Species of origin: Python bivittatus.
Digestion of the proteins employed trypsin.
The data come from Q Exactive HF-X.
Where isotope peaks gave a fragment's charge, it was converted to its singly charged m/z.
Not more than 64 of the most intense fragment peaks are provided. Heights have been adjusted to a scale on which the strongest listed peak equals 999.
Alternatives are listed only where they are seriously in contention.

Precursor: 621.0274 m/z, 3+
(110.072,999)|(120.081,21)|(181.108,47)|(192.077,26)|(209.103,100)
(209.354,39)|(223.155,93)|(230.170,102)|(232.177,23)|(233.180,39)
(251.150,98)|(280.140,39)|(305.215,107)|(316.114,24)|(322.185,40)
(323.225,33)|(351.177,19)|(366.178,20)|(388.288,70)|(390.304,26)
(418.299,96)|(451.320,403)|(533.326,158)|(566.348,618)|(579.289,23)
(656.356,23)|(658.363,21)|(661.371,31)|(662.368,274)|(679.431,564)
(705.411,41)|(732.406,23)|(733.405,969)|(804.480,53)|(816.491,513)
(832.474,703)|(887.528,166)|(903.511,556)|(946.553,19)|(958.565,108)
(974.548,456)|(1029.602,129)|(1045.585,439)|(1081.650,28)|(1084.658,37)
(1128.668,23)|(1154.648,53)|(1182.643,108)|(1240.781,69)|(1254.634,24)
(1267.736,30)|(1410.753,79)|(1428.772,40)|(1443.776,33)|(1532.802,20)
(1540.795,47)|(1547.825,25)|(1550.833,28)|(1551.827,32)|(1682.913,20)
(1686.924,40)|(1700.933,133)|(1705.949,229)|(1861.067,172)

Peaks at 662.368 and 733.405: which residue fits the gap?
Gap 71.037: alanine (A), residue mass 71.037.

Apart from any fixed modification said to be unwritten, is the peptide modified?
Yes. Modification entry: a TMTpro tag on the N-terminus and a TMTpro tag on K12.

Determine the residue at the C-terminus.
K (lysine).

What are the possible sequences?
{"[TMTpro]-LDEAVAAAHLDK[TMTpro]": "99%"}

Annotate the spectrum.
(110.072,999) immonium H|(120.081,21) unassigned|(181.108,47) internal AH-28|(192.077,26) unassigned|(209.103,100) internal AH
(209.354,39) unassigned|(223.155,93) internal HL-28|(230.170,102) unassigned|(232.177,23) unassigned|(233.180,39) unassigned
(251.150,98) internal HL|(280.140,39) internal AAH|(305.215,107) cleaved tag|(316.114,24) internal DEA|(322.185,40) internal AHL
(323.225,33) unassigned|(351.177,19) internal AAAH|(366.178,20) internal HLD|(388.288,70) unassigned|(390.304,26) a1
(418.299,96) b1|(451.320,403) y1|(533.326,158) b2|(566.348,618) y2|(579.289,23) unassigned
(656.356,23) unassigned|(658.363,21) unassigned|(661.371,31) unassigned|(662.368,274) b3|(679.431,564) y3
(705.411,41) a4|(732.406,23) unassigned|(733.405,969) b4|(804.480,53) a5|(816.491,513) y4
(832.474,703) b5|(887.528,166) y5|(903.511,556) b6|(946.553,19) a7|(958.565,108) y6
(974.548,456) b7|(1029.602,129) y7|(1045.585,439) b8|(1081.650,28) unassigned|(1084.658,37) unassigned
(1128.668,23) y8|(1154.648,53) a9|(1182.643,108) b9|(1240.781,69) unassigned|(1254.634,24) unassigned
(1267.736,30) unassigned|(1410.753,79) b11|(1428.772,40) unassigned|(1443.776,33) y11|(1532.802,20) unassigned
(1540.795,47) unassigned|(1547.825,25) unassigned|(1550.833,28) unassigned|(1551.827,32) unassigned|(1682.913,20) unassigned
(1686.924,40) unassigned|(1700.933,133) unassigned|(1705.949,229) unassigned|(1861.067,172) precursor

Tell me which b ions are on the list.
b1, b2, b3, b4, b5, b6, b7, b8, b9 and b11.

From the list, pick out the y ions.
y1, y2, y3, y4, y5, y6, y7, y8 and y11.

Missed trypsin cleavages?
Zero missed sites.